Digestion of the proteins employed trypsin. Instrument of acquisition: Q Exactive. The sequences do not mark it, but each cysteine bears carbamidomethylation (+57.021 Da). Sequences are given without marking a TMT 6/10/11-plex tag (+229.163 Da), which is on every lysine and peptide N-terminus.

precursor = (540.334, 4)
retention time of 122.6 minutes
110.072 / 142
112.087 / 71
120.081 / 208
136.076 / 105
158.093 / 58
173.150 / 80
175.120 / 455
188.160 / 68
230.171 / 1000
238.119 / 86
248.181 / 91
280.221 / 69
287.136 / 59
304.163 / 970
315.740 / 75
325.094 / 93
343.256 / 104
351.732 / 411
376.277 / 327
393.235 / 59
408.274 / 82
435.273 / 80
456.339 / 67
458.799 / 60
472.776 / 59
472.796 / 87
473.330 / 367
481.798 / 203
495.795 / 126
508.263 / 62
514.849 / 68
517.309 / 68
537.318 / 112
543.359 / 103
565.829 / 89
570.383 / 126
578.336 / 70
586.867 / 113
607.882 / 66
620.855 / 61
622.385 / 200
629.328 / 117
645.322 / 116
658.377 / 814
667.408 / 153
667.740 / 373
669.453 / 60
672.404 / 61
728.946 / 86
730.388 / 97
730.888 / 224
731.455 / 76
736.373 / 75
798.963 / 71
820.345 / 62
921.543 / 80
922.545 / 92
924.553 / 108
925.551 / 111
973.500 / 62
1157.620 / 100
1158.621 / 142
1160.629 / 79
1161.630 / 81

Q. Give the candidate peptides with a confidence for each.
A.
1) KDLEEGPTKPK | 99%

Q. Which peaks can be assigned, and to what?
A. y1 at 376.28, y2 at 473.33, y5^2 at 514.85, y6^2 at 543.36, y7^2 at 607.88, y8^2 at 672.40, y9^2 at 728.95, b2^2 at 351.73, b3^2 at 408.27, b4^2 at 472.80, b5^2 at 537.32, b6^2 at 565.83, intact tag at 230.17

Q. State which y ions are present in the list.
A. y1, y2, y5, y6, y7, y8 and y9.

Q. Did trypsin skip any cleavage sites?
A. 1 missed: after K1.

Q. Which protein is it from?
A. Peptidyl-prolyl cis-trans isomerase (FPR3, P38911), residues 279 to 289.

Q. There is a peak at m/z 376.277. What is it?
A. For m/z 376.277, the assignment is y1: the last residue (K), charge 1+.